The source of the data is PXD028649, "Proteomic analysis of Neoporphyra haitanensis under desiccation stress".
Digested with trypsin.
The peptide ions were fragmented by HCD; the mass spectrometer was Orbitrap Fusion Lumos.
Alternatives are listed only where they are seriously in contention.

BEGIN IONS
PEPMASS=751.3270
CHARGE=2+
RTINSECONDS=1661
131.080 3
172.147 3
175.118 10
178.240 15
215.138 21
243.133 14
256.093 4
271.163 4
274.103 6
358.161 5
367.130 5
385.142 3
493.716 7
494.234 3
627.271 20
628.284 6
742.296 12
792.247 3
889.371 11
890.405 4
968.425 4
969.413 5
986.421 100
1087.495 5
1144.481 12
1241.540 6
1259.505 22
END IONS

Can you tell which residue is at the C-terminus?
Arginine, i.e. R.

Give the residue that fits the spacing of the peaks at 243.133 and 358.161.
The spacing comes out at 115.028. That corresponds to aspartate (D), residue mass 115.027.

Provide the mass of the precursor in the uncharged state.
By the relation M = (m/z − 1.00728) × 2, M is 1500.639 Da.

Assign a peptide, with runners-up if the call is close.
  LEDGTPFDSSYDR, confident

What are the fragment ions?
175.118 [y1] | 627.271 [y5] | 742.296 [y6] | 889.371 [y7] | 986.421 [y8] | 493.716 [y8 2+] | 1144.481 [y10] | 1259.505 [y11] | 243.133 [b2] | 358.161 [b3] | 968.425 [y8-H2O] | 969.413 [y8-NH3] | 215.138 [a2] | 256.093 [DGT-H2O internal] | 274.103 [DGT internal]